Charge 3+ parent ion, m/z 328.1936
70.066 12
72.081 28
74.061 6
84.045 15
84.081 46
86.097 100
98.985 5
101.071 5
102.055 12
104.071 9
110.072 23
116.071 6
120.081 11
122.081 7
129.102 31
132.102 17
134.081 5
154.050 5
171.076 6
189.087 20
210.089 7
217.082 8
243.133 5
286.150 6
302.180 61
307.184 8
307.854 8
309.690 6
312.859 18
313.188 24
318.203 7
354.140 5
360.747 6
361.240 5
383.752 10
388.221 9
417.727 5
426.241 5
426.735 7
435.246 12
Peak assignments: {"86.097": "immonium L/I", "84.081": "immonium K-NH3", "110.072": "immonium H", "189.087": "a2", "132.102": "y1", "84.045": "immonium E-H2O", "102.055": "immonium E", "383.752": "y6++", "217.082": "b2", "101.071": "immonium Q", "417.727": "b7-NH3++", "426.241": "b7++", "354.140": "b3", "243.133": "y2-NH3"}
Best hit: SEHKIKQL
Match confidence: probable
Other possibilities: -
Elemental formula: C43H75N13O13; Precursor error: -1.8 ppm; Matched intensity: 47%; Cleavages seen: 3 of 7; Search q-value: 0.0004; Species: Homo sapiens; Neutral mass: 981.559 Da; Stretches of unproven order: S1-E2, K4-Q7

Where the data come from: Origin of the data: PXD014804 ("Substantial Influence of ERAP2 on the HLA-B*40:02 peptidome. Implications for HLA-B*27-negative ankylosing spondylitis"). The sample was prepared from Homo sapiens. Protease: none. The measurements used Q Exactive as the mass spectrometer and HCD for fragmentation.